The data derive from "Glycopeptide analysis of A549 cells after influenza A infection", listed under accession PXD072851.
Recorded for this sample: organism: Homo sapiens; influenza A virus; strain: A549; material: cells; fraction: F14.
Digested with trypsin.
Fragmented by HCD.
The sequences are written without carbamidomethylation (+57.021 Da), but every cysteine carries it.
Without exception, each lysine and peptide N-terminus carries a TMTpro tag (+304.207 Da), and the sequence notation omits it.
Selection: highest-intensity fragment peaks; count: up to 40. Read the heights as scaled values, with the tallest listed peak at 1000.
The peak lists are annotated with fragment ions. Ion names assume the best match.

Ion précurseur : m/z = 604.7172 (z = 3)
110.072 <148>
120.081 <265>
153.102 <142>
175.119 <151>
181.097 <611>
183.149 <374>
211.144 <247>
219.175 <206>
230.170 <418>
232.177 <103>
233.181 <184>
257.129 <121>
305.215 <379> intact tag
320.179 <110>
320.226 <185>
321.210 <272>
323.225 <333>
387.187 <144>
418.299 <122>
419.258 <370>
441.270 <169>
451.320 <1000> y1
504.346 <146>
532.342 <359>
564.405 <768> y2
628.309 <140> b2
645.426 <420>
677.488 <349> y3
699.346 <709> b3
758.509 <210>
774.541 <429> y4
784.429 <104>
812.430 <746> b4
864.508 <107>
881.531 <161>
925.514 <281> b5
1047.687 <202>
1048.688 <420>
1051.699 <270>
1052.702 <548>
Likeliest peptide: YCALLLPLLK (confident)
Elemental formula: C74[13C]14H148N14[15N]4O19S
Calculated mass: 1811.1240 Da
Precursor error: +3.2 ppm
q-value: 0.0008
From protein: Translation initiation factor eIF2B subunit epsilon (EIF2B5, Q13144)
Residues: 617-626
Taxon: Homo sapiens